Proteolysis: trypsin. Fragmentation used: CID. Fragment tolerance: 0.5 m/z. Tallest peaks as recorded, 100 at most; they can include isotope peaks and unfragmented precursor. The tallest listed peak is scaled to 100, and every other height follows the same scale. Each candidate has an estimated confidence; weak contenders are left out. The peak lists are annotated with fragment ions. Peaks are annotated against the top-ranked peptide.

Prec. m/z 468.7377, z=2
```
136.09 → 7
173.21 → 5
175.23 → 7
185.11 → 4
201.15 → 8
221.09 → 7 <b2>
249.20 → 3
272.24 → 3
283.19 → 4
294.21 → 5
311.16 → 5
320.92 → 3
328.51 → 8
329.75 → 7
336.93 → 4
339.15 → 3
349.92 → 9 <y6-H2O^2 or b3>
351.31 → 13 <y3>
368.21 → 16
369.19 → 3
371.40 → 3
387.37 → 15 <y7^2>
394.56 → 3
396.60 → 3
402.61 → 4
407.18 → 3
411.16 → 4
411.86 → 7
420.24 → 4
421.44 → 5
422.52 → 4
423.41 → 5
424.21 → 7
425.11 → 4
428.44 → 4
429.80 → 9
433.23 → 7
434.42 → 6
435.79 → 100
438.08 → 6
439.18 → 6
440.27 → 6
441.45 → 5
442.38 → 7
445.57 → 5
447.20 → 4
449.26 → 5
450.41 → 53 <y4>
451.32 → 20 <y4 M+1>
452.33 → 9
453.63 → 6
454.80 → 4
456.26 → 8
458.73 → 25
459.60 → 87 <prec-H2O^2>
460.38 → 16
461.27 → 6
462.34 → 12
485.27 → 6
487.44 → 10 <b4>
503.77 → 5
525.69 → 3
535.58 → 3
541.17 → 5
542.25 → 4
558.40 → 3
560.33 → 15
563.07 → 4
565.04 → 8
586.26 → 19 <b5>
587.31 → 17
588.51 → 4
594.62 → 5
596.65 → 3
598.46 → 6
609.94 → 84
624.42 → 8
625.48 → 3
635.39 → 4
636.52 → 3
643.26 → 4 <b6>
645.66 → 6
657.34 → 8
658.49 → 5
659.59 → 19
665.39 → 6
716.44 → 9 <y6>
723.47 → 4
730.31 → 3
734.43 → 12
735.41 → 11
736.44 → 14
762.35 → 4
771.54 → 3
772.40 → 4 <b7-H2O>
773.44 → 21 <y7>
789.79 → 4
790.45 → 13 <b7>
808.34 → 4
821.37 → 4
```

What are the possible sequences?
YGEHVGFK
Match probability: 90%
Other candidates: none close

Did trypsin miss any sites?
None.

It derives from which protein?
Glycosyl transferase CAP10 domain-containing protein (A0A8W8JUZ7), residues 214 to 221.

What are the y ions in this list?
y3, y4, y6 and y7.

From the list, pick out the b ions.
b2, b4, b5, b6 and b7.